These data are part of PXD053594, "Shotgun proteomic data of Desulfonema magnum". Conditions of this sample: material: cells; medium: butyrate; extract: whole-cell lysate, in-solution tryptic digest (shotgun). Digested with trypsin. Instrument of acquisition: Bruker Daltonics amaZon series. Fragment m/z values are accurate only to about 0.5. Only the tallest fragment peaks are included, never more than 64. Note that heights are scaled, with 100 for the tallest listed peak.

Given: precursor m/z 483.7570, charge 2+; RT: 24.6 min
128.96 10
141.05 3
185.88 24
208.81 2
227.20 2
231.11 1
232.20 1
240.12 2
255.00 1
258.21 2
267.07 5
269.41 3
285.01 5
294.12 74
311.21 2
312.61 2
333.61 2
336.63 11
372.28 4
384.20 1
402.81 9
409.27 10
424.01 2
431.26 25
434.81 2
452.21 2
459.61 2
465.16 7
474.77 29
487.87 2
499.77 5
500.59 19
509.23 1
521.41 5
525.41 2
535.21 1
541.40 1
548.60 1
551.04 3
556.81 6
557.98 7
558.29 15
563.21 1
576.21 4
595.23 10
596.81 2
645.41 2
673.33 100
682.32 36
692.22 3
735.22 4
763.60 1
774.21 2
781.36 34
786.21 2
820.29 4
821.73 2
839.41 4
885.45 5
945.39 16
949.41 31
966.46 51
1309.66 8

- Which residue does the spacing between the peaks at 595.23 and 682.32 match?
  Here the gap is 87.09, a match for serine (S) with its residue mass of 87.03.

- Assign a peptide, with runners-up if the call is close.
  1. GKVSADDFK	secure, 99%

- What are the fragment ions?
  128.96 y1-18 | 267.07 b3-18 | 294.12 y2 | 372.28 b4 | 409.27 y3 | 474.77 precursor-18(2+) | 558.29 b6 | 595.23 y5 | 673.33 b7 | 682.32 y6 | 781.36 y7 | 820.29 b8

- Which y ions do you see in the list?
  y2, y3, y5, y6 and y7.